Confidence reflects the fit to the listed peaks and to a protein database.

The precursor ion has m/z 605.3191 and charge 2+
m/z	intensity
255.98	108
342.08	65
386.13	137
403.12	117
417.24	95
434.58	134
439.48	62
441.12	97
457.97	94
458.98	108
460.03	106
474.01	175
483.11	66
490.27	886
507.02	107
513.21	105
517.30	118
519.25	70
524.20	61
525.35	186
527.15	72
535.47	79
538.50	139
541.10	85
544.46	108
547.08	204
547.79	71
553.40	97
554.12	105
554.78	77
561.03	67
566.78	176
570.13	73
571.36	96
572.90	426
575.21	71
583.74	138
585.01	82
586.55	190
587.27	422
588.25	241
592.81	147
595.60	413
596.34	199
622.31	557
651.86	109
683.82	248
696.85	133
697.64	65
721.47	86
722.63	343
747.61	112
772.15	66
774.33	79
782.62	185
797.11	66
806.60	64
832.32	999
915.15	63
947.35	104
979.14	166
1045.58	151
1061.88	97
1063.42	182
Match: TEM[Oxidation]PLPQHIK
Certainty: 99%
Next best: -
Mods: oxidation on M3 | Matched intensity: 31% | From protein: CTP synthase (pyrG, A0A2T5IF39) | Protein's organism: Trichococcus patagoniensis | Observed mass: 1208.624 Da
Ion assignments: {"y8^2": 490.27, "y4": 525.35, "y9^2": 554.78, "b5-H2O": 570.13, "precursor-H2O^2": 596.34, "y5": 622.31, "y7": 832.32, "b9-H2O": 1045.58, "b9": 1063.42}

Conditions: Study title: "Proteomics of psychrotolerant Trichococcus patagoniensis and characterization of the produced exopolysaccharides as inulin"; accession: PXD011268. The sample is from Trichococcus patagoniensis. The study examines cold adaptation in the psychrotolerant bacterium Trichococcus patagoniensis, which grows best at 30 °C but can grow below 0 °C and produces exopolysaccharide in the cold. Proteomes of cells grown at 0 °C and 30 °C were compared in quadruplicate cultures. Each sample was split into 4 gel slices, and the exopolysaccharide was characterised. Recorded for this sample: strain: DSM 18806T; material: cells; treatment: growth at 30 °C; extract: French press lysate, in-gel tryptic digest; fraction: gel slice a. The protease here was trypsin. Mass spectrometer LTQ Orbitrap, fragmentation CID. Fragments were measured at unit resolution, so match them within 0.5 m/z.